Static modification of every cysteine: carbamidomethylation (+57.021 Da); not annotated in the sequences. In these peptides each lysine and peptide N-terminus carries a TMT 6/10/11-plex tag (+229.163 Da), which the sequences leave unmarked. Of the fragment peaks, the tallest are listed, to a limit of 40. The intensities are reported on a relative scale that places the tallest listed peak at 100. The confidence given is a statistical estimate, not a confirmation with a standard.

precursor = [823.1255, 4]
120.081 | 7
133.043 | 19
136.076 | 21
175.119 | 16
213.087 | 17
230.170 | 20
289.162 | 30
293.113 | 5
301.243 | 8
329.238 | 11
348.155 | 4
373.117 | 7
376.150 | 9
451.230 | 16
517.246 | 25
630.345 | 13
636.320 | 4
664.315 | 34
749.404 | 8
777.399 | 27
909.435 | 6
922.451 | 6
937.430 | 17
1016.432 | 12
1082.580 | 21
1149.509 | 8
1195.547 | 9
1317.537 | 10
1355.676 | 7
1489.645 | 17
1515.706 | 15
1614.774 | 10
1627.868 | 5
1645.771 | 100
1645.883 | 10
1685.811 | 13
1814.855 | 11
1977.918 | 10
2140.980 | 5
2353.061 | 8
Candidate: DGDFICPDYYEAVCGTDGKTYDNR
Estimated probability: 99%
Other possibilities: none close
Formula: C136[13C]8H211N33[15N]2O49S2
Calculated monoisotopic mass: 3288.4745 Da
Cleavages seen: 14 of 23
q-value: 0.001
Observed mass: 3288.473 Da
Residues whose order the peaks leave open: D1-D3, P7-D8, G15-D17, G18-D22
Matched peaks:
- 120.081: F immonium
- 133.043: C(cam) immonium
- 136.076: Y immonium
- 175.119: y(1)
- 213.087: internal PD
- 230.170: intact tag
- 289.162: y(2)
- 293.113: internal YE
- 373.117: internal CPD
- 376.150: internal PDY
- 517.246: b(3)
- 636.320: a(4)
- 664.315: b(4)
- 749.404: a(5)
- 777.399: b(5)
- 909.435: a(6)
- 937.430: b(6)
- 1082.580: y(7)
- 1149.509: b(8)
- 1355.676: y(10)
- 1515.706: y(11)
- 1614.774: y(12)
- 1685.811: y(13)
- 1814.855: y(14)
- 1977.918: y(15)
- 2140.980: y(16)
- 2353.061: y(18)

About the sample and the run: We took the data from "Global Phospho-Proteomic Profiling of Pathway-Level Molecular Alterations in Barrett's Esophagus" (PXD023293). The specimen is from Homo sapiens. The enzyme used for digestion was trypsin. The experiment used Q Exactive HF-X as its mass spectrometer. Fragment peaks have been charge-reduced to 1+ wherever their charge could be determined.